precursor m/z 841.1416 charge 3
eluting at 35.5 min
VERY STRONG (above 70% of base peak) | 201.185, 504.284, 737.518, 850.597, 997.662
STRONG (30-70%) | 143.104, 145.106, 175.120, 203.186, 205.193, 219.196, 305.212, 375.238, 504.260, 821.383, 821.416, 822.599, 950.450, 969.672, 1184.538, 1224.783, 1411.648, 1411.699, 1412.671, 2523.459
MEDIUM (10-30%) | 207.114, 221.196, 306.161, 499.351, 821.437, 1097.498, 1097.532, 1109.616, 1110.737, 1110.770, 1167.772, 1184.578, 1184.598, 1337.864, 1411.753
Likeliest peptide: (+304.21)-K(+304.21)LFIGGLSFETTDESLR
Probability: 99%
Not ruled out: nothing close
Mods: an iTRAQ 8-plex tag on the N-terminus and an iTRAQ 8-plex tag on K1; Share of listed intensity explained: 54%; Backbone bonds with an ion: 13 of 16; Observed mass: 2520.403 Da; Order not fixed by the main ion series: T11-D13, S15-L16
Explained peaks:
- y1, 175.12
- y3, 375.24
- y4, 504.28
- y7, 821.42
- y8, 950.45
- y9, 1097.50
- y10, 1184.54
- y13, 1411.65
- b1, 737.52
- b2, 850.60
- b3, 997.66
- b4, 1110.74
- b5, 1167.77
- b6, 1224.78
- b7, 1337.86
- a2, 822.60
- a3, 969.67
- tag ion, 305.21

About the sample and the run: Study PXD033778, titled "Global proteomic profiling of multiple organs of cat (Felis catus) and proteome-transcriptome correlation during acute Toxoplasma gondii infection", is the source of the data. organism=Felis catus. Recorded for this sample: time: 7 days post-infection. Digestion was done with trypsin. Acquisition instrument: TripleTOF 5600.